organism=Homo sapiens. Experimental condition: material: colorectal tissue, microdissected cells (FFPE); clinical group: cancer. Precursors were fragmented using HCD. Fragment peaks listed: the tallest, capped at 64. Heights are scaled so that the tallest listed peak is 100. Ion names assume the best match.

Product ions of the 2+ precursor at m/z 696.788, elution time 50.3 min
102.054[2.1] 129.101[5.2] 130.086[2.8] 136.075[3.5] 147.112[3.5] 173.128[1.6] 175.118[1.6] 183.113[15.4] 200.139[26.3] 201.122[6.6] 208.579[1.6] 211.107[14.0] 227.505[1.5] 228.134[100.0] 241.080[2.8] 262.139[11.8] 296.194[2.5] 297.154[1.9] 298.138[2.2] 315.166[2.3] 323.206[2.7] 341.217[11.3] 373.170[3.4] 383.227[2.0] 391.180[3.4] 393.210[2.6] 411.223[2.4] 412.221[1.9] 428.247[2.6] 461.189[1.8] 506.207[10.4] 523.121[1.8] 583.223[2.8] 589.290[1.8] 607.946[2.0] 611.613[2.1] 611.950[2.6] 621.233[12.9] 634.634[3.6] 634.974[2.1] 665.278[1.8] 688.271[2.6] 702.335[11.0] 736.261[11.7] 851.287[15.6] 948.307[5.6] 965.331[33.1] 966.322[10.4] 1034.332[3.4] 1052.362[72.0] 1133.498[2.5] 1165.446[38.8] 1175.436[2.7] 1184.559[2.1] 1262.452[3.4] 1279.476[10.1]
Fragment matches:
102.054 → imm(E)
129.101 → y1-H2O
130.086 → y1-NH3
147.112 → y1
173.128 → int. LS-CO
183.113 → int. LS-H2O
200.139 → a2
201.122 → int. LS
211.107 → b2-NH3
228.134 → b2
262.139 → y2
297.154 → int. NLS-H2O
315.166 → int. NLS
323.206 → b3-H2O
341.217 → b3
373.170 → y3-H2O
391.180 → y3
411.223 → b4-NH3
428.247 → b4
506.207 → y4
583.223 → y10(2+)
621.233 → y5
688.271 → parent-NH3(2+)
736.261 → y6
851.287 → y7
948.307 → y8-NH3
965.331 → y8
1052.362 → y9
1165.446 → y10
1262.452 → y11-NH3
1279.476 → y11
Proposed peptide: INLSNDDDDEDK (confidence 0.99)
Molecular formula: C54H85N15O28 | Theoretical neutral mass: 1391.5688 Da | Share of listed intensity explained: 86% | Backbone bonds with an ion: 11 of 11 | Precursor neutral mass: 1391.561 Da | Residues whose order the peaks leave open: none